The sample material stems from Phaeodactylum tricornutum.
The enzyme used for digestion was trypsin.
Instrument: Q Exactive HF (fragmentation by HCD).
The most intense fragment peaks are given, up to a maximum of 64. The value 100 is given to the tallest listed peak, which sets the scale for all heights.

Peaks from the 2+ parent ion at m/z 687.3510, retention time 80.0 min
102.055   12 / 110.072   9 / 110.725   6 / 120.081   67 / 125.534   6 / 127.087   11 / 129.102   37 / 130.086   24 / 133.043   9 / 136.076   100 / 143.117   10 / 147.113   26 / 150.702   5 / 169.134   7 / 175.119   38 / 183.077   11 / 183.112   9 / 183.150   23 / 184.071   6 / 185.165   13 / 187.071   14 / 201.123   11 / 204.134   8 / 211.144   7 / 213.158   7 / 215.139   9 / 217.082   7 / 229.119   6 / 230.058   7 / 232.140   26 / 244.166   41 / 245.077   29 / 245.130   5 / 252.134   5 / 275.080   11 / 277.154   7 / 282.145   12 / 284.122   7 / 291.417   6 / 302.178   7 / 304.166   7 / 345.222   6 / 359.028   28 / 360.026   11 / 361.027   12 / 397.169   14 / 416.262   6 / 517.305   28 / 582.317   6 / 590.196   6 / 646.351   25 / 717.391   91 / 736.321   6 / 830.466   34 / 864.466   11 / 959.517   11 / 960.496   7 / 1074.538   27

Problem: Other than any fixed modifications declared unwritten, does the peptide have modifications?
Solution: Nope.

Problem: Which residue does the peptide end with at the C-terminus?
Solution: Arginine, written R.

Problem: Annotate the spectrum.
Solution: 175.119 = y1+ +R, 232.140 = y2+ +G, 345.222 = y3+ +L, 416.262 = y4+ +A, 517.305 = y5+ +T, 646.351 = y6+ +E, 717.391 = y7+ +A, 830.466 = y8+ +I, 959.517 = y9+ +E, 1074.538 = y10+ +D, 187.071 = b2+ +EG, 282.145 = b3-H2O+, 397.169 = b4-H2O+, 102.055 = a1+

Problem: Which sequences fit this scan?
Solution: EGLDEIAETALGR (confidence 99%)

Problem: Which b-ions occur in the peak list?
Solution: b2.